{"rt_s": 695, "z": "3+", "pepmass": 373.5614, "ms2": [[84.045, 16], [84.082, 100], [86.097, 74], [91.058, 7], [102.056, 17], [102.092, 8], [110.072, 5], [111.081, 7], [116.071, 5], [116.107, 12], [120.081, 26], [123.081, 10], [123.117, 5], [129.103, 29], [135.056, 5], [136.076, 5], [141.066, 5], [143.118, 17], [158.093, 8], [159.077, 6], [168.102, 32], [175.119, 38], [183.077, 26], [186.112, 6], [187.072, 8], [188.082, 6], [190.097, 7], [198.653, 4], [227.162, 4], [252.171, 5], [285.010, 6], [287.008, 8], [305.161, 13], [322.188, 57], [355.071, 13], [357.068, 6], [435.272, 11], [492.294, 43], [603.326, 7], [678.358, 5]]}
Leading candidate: KKLAGEGLFR [high, 99%]
Modified residues: none
Chemical formula: C51H87N15O13
Precursor error: +1.4 ppm
Backbone bonds with an ion: 6 of 9
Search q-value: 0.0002
Protein match: Small ribosomal subunit protein bS21 (rpsU, A0A0K2GJ41)
Organism: Nitrospira moscoviensis
Measured neutral mass: 1117.662 Da
Order not fixed by the main ion series: L3-A4, G5-E6
Annotation:
mz,ion
84.045,imm(E-H2O)
84.082,imm(K-NH3)
86.097,imm(L/I)
102.056,imm(E)
120.081,imm(F)
129.103,b2²⁺
158.093,y1-NH3
159.077,internal GE-CO
175.119,y1
187.072,internal GE
305.161,y2-NH3
322.188,y2
435.272,y3
492.294,y4
603.326,y5-H2O
678.358,y6

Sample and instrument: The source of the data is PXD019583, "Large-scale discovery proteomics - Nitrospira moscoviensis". The specimen is from Nitrospira moscoviensis. Digest: trypsin. These spectra were measured on Q Exactive.